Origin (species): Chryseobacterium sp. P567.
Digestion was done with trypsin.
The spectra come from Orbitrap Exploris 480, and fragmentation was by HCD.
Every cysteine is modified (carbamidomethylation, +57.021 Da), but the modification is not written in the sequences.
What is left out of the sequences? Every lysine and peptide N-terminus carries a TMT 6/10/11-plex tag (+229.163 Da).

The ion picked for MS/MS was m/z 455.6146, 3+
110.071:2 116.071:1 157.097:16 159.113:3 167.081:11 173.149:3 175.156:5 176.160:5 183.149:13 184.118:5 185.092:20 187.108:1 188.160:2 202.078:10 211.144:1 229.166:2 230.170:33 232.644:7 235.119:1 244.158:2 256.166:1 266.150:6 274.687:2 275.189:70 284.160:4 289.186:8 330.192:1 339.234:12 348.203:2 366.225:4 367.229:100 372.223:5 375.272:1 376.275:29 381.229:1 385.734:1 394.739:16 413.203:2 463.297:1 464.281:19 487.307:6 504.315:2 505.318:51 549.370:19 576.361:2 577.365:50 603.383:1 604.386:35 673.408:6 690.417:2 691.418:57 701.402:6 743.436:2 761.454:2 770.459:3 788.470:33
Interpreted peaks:
- imm. H, 110.071
- internal PS-28, 157.097
- internal SV-28, 159.113
- internal PS-18, 167.081
- internal PL-28, 183.149
- b1^2, 184.118
- internal PS, 185.092
- internal SV, 187.108
- internal PL, 211.144
- intact tag, 230.170
- b2^2, 232.644
- y2-18^2, 244.158
- internal PSV-18, 266.150
- internal PSV, 284.160
- b3^2, 289.186
- a1, 339.234
- b1, 367.229
- b5-18^2, 372.223
- y1, 376.275
- b5^2, 381.229
- y5-18^2, 385.734
- y5^2, 394.739
- internal PSVE, 413.203
- b2, 464.281
- y2-18, 487.307
- y2, 505.318
- a3, 549.370
- b3, 577.365
- y3, 604.386
- y4-18, 673.408
- y4, 691.418
- b5-18, 743.436
- b5, 761.454
- y5-18, 770.459
- y5, 788.470
Candidates:
1) HPLPSVEK, probability 99%
Formula: C57[13C]8H107N13[15N]2O16 | Calculated monoisotopic mass: 1363.8229 Da | Share of listed intensity explained: 82% | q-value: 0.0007 | Precursor neutral mass: 1363.822 Da | Order not fixed by the main ion series: none